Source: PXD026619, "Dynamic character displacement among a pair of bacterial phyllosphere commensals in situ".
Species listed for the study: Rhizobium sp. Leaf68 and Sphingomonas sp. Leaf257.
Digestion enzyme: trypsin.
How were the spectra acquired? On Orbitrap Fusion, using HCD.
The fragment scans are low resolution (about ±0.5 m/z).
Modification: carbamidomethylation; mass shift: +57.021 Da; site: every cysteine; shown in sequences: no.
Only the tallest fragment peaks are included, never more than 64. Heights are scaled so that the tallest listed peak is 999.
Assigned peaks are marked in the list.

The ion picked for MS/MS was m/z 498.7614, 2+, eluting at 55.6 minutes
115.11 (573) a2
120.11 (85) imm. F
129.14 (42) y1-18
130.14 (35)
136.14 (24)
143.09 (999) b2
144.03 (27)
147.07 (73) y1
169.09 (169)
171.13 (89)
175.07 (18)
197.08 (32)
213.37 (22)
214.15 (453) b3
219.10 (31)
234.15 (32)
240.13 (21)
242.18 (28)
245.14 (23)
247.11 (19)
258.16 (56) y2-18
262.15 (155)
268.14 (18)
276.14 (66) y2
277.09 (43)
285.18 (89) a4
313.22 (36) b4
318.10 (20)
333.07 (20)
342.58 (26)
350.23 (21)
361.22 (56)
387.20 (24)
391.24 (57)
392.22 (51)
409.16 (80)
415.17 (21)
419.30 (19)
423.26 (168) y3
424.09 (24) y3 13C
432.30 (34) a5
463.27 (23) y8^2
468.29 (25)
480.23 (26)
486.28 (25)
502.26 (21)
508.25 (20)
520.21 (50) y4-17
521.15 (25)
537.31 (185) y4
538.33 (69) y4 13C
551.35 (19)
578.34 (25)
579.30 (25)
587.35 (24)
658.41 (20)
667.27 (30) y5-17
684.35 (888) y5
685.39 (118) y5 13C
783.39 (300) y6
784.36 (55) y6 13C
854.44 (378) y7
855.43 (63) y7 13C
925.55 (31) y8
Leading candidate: AAAVFNFEK
Conf.: 0.99
Modified residues: none; Molecular formula: C47H69N11O13; Theoretical neutral mass: 995.5076 Da; Precursor error: +0.6 ppm; Bonds covered: 8 of 8; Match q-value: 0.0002; Order not shown by the fragments: none